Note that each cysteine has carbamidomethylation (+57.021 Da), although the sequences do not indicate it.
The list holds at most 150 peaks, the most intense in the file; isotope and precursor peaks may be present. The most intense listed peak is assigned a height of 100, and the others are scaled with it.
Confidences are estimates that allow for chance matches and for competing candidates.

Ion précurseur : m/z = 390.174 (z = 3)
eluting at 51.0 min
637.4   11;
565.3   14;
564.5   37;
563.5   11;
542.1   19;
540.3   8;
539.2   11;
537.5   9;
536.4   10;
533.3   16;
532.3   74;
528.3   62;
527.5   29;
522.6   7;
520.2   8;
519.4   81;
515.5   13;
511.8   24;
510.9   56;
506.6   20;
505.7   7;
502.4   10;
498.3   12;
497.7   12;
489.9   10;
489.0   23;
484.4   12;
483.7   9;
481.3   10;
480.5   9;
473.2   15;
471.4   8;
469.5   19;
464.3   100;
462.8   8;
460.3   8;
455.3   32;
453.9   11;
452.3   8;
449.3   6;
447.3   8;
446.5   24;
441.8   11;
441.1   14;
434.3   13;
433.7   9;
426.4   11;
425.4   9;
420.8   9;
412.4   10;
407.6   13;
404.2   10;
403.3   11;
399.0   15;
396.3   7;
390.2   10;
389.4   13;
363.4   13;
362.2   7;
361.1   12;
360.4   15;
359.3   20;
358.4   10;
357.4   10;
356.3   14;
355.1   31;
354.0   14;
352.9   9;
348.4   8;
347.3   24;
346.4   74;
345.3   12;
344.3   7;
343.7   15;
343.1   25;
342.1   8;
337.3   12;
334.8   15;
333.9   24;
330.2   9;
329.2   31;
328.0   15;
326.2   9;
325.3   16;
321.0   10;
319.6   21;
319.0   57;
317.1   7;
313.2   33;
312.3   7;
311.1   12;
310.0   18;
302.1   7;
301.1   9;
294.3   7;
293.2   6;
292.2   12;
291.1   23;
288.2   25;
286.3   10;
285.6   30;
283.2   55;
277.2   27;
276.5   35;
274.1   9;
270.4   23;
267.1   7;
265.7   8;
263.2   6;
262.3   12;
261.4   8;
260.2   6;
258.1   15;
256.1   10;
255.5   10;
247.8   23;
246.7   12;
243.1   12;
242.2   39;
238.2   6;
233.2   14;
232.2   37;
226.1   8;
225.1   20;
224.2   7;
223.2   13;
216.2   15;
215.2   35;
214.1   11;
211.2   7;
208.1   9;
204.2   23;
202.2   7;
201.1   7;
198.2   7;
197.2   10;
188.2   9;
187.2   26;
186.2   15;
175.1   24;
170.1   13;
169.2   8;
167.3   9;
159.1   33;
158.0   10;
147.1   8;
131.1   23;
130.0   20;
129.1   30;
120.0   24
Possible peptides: {"IQLEDWNGR with a calcium ion in place of two protons (+37.947 Da); the site is not settled": "90%"}
Observed mass: 1167.500 Da
Annotated peaks: {"175.1": "y1+", "232.2": "y2+", "346.4": "y3+", "532.3": "y4+", "464.3": "y7++", "528.3": "y8++", "242.2": "b2+", "355.1": "b3+", "637.4": "b5+", "319.0": "b5++", "159.1": "Imm-W", "533.3": "y4+ iso1"}

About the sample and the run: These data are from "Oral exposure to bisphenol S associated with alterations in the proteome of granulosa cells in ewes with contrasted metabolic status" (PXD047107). Source organism: Ovis aries. Conditions of this sample: strain: Ile-de-France; material: granulosa cells from preovulatory follicles; fraction: gel band 1. Digestion protease: trypsin. Recorded on LTQ Orbitrap Velos. Fragments were measured at unit resolution, so match them within 0.5 m/z.